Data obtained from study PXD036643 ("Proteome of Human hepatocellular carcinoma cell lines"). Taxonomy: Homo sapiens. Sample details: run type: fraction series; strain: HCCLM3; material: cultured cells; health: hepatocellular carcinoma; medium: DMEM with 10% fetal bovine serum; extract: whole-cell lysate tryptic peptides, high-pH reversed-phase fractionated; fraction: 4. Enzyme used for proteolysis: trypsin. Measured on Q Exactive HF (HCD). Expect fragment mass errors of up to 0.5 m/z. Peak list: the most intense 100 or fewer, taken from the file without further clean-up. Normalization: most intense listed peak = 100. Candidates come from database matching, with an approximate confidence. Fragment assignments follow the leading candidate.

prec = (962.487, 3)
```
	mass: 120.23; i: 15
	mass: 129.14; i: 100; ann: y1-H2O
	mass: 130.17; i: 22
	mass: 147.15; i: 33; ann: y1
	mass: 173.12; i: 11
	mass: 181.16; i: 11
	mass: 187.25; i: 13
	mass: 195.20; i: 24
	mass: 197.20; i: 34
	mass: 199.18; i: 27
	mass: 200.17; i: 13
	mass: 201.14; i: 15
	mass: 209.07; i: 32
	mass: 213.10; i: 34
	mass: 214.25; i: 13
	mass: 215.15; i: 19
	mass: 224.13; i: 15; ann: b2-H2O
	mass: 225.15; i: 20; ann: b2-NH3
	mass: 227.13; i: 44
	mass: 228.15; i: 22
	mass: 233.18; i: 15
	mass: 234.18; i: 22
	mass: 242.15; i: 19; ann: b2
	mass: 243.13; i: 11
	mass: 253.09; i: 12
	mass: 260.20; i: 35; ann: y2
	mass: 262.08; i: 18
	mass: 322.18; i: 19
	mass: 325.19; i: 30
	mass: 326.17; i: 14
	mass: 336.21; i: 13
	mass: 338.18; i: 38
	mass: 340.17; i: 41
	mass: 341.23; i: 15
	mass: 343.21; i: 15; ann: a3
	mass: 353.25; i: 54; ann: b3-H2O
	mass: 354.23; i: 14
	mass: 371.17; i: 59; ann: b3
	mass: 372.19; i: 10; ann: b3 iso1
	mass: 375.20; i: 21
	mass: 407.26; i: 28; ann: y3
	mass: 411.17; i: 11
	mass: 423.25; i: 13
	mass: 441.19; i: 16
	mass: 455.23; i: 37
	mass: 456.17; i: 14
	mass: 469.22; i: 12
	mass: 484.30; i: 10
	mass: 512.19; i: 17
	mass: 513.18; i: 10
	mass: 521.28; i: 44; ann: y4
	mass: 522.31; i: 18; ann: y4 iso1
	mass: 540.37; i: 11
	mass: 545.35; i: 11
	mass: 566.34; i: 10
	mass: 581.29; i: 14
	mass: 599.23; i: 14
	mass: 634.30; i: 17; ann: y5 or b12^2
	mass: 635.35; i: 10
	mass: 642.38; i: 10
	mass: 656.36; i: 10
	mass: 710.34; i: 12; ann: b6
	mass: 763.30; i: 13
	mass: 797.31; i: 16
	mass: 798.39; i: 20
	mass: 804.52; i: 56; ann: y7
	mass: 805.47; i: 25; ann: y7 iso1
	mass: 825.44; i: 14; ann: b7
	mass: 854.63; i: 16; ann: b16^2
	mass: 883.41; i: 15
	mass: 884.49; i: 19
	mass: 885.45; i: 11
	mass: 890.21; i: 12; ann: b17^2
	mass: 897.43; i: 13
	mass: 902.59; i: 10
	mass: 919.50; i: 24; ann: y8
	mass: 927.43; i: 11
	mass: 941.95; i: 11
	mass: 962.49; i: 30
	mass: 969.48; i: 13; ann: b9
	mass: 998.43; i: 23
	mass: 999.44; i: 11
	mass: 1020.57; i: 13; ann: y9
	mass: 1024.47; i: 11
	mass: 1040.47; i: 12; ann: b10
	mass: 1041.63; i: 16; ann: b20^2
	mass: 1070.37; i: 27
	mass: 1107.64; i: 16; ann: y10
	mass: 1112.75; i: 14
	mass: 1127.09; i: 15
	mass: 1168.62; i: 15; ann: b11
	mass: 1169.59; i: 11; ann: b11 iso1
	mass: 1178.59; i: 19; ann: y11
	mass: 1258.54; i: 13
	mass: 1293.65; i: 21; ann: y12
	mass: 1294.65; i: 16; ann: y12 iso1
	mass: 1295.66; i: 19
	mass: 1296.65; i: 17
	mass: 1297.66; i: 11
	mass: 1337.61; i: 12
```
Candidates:
* KIEPELDGSAQVTSHDASTN(deam)GLINFIK, 95%
Mods: deamidation on N20; Molecular formula: C125H201N33O45; Calculated mass: 2884.4454 Da; Intensity explained: 39%; Cleavages seen: 17 of 26; Species: Homo sapiens; Precursor neutral mass: 2884.439 Da; Order not shown by the fragments: K1-I2, P4-L6, G8-S9, V12-H15, G21-I23